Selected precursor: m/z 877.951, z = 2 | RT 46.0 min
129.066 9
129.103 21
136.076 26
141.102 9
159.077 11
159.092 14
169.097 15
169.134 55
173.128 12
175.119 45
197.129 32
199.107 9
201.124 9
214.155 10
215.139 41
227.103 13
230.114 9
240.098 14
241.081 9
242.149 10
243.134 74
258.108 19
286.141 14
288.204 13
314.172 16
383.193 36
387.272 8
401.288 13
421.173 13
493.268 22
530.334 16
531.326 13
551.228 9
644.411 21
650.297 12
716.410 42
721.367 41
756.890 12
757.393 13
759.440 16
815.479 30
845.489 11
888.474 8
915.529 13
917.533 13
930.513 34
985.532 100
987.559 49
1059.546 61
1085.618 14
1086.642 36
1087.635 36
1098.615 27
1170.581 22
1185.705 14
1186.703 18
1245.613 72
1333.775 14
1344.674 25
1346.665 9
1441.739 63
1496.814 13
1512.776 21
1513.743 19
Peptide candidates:
* LEAPVE[+57.0215]EDVWEILR 0.90
Calculated mass: 1753.8887 Da; Share of listed intensity explained: 53%; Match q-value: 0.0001; Precursor neutral mass: 1753.887 Da
What each peak is: 141.10: internal-AP-CO | 159.09: imm(W) | 169.10: internal-AP | 169.13: internal-PV-CO | 175.12: y_1 | 197.13: internal-PV | 215.14: a_2 | 243.13: b_2 | 286.14: internal-VE[+57.0215] | 288.20: y_2 | 314.17: b_3 | 383.19: internal-PVE[+57.0215] | 401.29: y_3 | 530.33: y_4 | 716.41: y_5 | 721.37: y_11++ | 756.89: y_12++ | 757.39: y_12++ isotope | 815.48: y_6 | 930.51: y_7 | 1059.55: y_8 | 1245.61: y_9 | 1344.67: y_10 | 1441.74: y_11 | 1512.78: y_12

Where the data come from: The sample is from Sus scrofa domesticus. The sample: material: decellularized heart extracellular matrix hydrogel. The protease here was trypsin. Instrument: Q Exactive HF; fragmentation: HCD.